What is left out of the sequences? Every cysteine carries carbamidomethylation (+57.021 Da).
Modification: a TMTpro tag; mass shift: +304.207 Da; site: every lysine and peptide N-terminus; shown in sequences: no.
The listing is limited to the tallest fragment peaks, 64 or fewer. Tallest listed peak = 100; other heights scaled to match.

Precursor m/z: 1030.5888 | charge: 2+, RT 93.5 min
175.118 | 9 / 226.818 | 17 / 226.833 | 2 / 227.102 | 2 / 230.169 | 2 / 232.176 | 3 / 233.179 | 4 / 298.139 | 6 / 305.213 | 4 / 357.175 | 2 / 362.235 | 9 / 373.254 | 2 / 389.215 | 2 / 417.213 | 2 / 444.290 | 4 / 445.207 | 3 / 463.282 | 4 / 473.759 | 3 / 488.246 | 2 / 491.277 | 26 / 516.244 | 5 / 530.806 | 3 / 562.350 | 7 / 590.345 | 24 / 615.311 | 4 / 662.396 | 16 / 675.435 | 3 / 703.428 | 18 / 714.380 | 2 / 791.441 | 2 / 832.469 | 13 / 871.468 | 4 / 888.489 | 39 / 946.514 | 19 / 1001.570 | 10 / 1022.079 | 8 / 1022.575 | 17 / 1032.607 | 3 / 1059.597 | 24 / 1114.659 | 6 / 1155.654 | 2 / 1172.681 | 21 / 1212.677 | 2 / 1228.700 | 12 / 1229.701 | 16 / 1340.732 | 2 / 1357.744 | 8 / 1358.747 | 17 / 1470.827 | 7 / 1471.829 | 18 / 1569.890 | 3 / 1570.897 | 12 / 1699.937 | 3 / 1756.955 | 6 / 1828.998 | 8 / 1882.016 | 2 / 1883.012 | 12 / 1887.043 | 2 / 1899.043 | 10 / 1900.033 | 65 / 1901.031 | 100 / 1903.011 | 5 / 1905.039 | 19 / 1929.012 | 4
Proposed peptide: GEVLENLIPEAFAVVR [0.99]
Modifications: only the fixed ones | Matched intensity: 52% | Bond coverage: 13 of 15 | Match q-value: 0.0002 | Precursor neutral mass: 2059.163 Da
Peak annotations: 175.118 (y1) | 373.254 (y3) | 444.290 (y4) | 662.396 (y6) | 791.441 (y7) | 888.489 (y8) | 1001.570 (y9) | 1114.659 (y10) | 1228.700 (y11) | 1357.744 (y12) | 1470.827 (y13) | 1569.890 (y14) | 362.235 (b1) | 491.277 (b2) | 590.345 (b3) | 703.428 (b4) | 832.469 (b5) | 946.514 (b6) | 1059.597 (b7) | 1172.681 (b8) | 871.468 (y8-NH3) | 1155.654 (b8-NH3) | 463.282 (a2) | 562.350 (a3) | 675.435 (a4) | 1022.079 (precursor-NH3++) | 227.102 (internal PE) | 298.139 (internal PEA) | 357.175 (internal LEN) | 389.215 (internal AFAV) | 445.207 (internal PEAF) | 516.244 (internal PEAFA) | 615.311 (internal PEAFAV) | 305.213 (intact tag) | 1022.575 (precursor-NH3++ isotope) | 1229.701 (y11 isotope)

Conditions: Protease for the digest: trypsin. Instrument used: Orbitrap Fusion Lumos.